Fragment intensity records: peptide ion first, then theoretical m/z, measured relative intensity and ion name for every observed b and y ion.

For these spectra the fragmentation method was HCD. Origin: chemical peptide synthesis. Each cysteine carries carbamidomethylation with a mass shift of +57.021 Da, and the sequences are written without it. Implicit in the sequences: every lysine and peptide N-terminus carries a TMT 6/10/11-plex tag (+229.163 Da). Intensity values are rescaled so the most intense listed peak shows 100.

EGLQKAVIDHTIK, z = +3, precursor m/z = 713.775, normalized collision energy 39
359.213 23 b1
364.237 8 y4 2+
376.276 87 y1
416.234 11 b2
489.360 36 y2
507.821 21 b5 2+
543.340 50 b6 2+
590.407 32 y3
592.874 46 b7 2+
649.416 18 b8 2+
657.377 11 b4
706.929 100 b9 2+
727.466 52 y4
775.459 14 b10 2+
825.983 9 b11 2+
842.493 19 y5
882.525 5 b12 2+
891.056 5 y12 2+
955.577 23 y6
1054.646 9 y7
1085.672 7 b6
1184.740 4 b7
1412.851 6 b9

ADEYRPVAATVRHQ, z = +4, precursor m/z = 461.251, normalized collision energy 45
147.076 8 y1
220.622 2 y3 2+
270.156 2 y4 2+
284.135 23 y2
301.207 20 b1
320.680 2 y5 2+
391.717 2 y7 2+
416.234 100 b2
432.724 87 b5 2+
440.236 27 y3
481.251 18 b6 2+
520.289 6 b12 3+
530.785 34 b7 2+
539.305 30 y4
545.277 78 b3
566.303 26 b8 2+
601.822 12 b9 2+
640.353 25 y5
652.346 12 b10 2+
701.880 8 b11 2+
708.340 21 b4
711.390 17 y6
782.427 13 y7
864.441 4 b5
881.495 4 y8
978.548 4 y9

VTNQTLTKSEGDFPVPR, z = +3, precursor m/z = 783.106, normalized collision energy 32
175.119 11 y1
272.172 7 y2
329.239 11 b1
430.286 3 b2
468.293 4 y4
544.329 2 b3
615.361 72 y5
672.388 4 b4
672.916 8 b8 2+
680.875 1 y10 2+
716.432 5 b9 2+
731.399 6 y11 2+
773.435 7 b5
780.953 10 b10 2+
787.410 7 y7
787.941 4 y12 2+
809.464 2 b11 2+
838.464 3 y13 2+
866.978 100 b12 2+
886.520 2 b6
902.494 3 y14 2+
916.452 2 y8
940.512 13 b13 2+
959.515 2 y15 2+
987.567 2 b7
989.038 6 b14 2+
1003.484 5 y9
1010.039 15 y16 2+
1038.573 11 b15 2+
1087.099 8 b16 2+
1461.790 1 y11
1574.874 2 y12

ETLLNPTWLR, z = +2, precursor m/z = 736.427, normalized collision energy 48
175.119 79 y1
288.203 14 y2
359.213 60 b1
460.260 81 b2
474.282 12 y3
557.324 2 y9 2+
573.345 100 b3
672.383 19 y5
686.429 55 b4
786.426 8 y6
800.472 56 b5
897.524 4 b6
899.510 6 y7
1012.594 3 y8
1113.641 7 y9

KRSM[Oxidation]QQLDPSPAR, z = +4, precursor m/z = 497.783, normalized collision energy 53
172.108 3 y3 2+
175.119 70 y1
246.156 10 y2
248.515 8 b2 3+
277.525 4 b3 3+
294.218 7 b1 2+
343.209 50 y3
372.268 4 b2 2+
411.909 2 b6 3+
415.784 5 b3 2+
430.241 29 y4
487.946 1 b8 3+
489.302 2 b4 2+
527.294 100 y5
587.428 3 b1
731.416 1 b8 2+

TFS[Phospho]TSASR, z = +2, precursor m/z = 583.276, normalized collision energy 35
175.119 98 y1
262.151 25 y2
331.218 51 b1
333.188 25 y3
420.220 24 y4
478.286 26 b2
521.268 100 y5
904.401 5 b6

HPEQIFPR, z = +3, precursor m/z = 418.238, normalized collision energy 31
175.119 14 y1
184.118 6 b1 2+
210.124 1 y3 2+
232.645 3 b2 2+
272.172 22 y2
297.166 14 b3 2+
361.195 18 b4 2+
367.229 100 b1
417.737 2 b5 2+
419.240 31 y3
443.743 6 y7 2+
464.282 1 b2
532.324 34 y4
593.324 16 b3
660.383 41 y5
721.383 7 b4
789.425 19 y6
886.478 3 y7

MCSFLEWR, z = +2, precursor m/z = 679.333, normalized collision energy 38
175.119 46 y1
361.198 100 y2
490.241 4 y3
521.241 12 b2
608.273 23 b3
750.393 3 y5
755.342 53 b4
837.425 5 y6
868.426 29 b5
997.468 58 b6

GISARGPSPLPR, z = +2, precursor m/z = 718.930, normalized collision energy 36
175.119 100 y1
272.172 74 y2
287.192 27 b1
400.276 38 b2
475.780 10 y9 2+
478.280 14 b8 2+
482.309 34 y4
487.308 24 b3
519.296 10 y10 2+
526.806 10 b9 2+
558.345 13 b4
583.348 72 b10 2+
631.875 58 b11 2+
666.393 26 y6
714.446 47 b5
723.415 85 y7
771.467 16 b6
955.552 20 b8
1037.585 12 y10
1165.689 48 b10

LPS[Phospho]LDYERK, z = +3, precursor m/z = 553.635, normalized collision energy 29
266.692 10 y2 2+
331.213 1 y3 2+
343.254 21 b1
376.276 7 y1
412.745 100 y4 2+
470.258 4 y5 2+
526.801 29 y6 2+
658.826 1 y8 2+
835.416 4 b5